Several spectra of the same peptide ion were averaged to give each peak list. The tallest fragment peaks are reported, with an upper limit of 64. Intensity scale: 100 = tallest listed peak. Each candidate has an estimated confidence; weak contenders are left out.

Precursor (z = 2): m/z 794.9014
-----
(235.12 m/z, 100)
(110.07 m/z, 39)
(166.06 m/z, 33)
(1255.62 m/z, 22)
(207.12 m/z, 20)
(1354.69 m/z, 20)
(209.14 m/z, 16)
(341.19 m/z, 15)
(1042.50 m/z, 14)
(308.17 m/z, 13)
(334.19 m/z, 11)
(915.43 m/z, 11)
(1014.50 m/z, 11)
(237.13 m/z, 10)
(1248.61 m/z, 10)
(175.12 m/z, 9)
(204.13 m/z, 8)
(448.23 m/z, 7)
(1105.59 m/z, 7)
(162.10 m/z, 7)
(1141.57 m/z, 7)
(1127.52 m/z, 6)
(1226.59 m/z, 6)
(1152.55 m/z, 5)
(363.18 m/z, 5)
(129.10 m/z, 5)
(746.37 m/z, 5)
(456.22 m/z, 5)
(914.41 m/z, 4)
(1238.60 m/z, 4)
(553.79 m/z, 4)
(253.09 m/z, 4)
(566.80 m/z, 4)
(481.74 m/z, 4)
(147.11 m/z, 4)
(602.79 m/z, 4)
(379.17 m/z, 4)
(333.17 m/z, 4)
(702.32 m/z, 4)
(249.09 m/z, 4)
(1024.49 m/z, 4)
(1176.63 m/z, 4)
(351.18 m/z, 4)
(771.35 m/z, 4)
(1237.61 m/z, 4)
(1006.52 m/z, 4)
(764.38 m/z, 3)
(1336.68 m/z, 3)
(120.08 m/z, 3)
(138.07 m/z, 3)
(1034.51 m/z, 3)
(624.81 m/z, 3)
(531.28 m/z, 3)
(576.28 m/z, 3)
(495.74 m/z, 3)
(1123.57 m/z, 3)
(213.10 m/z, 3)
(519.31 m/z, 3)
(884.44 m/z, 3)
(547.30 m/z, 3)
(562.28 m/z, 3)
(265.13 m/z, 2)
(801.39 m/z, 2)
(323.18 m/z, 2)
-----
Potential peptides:
#1 PHVNVGTIGHVDHGK + a sodium ion in place of a proton (+21.982 Da) (site open) (99%)
Ions assigned:
m/z 110.07: Imm-H
m/z 129.10: y1-H2O+
m/z 147.11: y1+
m/z 204.13: y2+
m/z 207.12: a2+
m/z 209.14: int(HV-CO)
m/z 235.12: b2+
m/z 237.13: int(HV)
m/z 308.17: int(IGH)
m/z 323.18: y3-H2O+
m/z 334.19: b3+
m/z 341.19: y3+
m/z 351.18: int(HVN)
m/z 448.23: b4+
m/z 519.31: a5+
m/z 547.30: b5+
m/z 562.28: y11-H2O++
m/z 624.81: b12++
m/z 746.37: y14++
m/z 771.35: y7+
m/z 884.44: y8+
m/z 1024.49: y10-H2O+
m/z 1042.50: y10+
m/z 1123.57: y11-H2O+
m/z 1141.57: y11+
m/z 1237.61: y12-H2O+
m/z 1238.60: y12-H2O+ M+1
m/z 1248.61: b12+
m/z 1255.62: y12+
m/z 1336.68: y13-H2O+
m/z 1354.69: y13+

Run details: Derived from Escherichia coli. The experiment used HCD for fragmentation.